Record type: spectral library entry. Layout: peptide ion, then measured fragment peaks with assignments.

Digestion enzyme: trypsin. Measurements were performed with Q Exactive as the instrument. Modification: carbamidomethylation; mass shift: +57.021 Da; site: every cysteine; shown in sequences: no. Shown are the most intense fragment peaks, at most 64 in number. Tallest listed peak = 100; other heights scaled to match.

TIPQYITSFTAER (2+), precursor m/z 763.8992
(101.071, 15%) Q immonium
(115.087, 24%)
(119.049, 3%)
(120.081, 40%) F immonium
(129.067, 3%)
(129.103, 24%)
(130.087, 14%)
(133.044, 5%)
(136.076, 42%) Y immonium
(143.119, 3%)
(147.113, 14%)
(173.092, 4%) int TA
(175.119, 19%) y1
(185.165, 11%)
(187.144, 42%) a2
(198.124, 11%) int PQ-CO
(200.104, 7%)
(201.087, 5%) int AE
(207.113, 3%)
(213.161, 6%)
(215.139, 7%) b2
(219.150, 5%)
(226.119, 73%) int PQ
(227.102, 3%)
(249.160, 3%)
(317.345, 3%)
(320.124, 6%)
(323.746, 3%)
(389.182, 24%) int PQY
(710.346, 13%) y6
(716.387, 9%)
(811.396, 46%) y7
(924.476, 28%) y8
(934.636, 5%)
(1051.000, 5%)
(1087.542, 100%) y9
(1180.809, 6%)
(1198.550, 7%)
(1215.585, 8%) y10
(1312.661, 10%) y11
(1313.632, 7%)
Chance of being right: 99%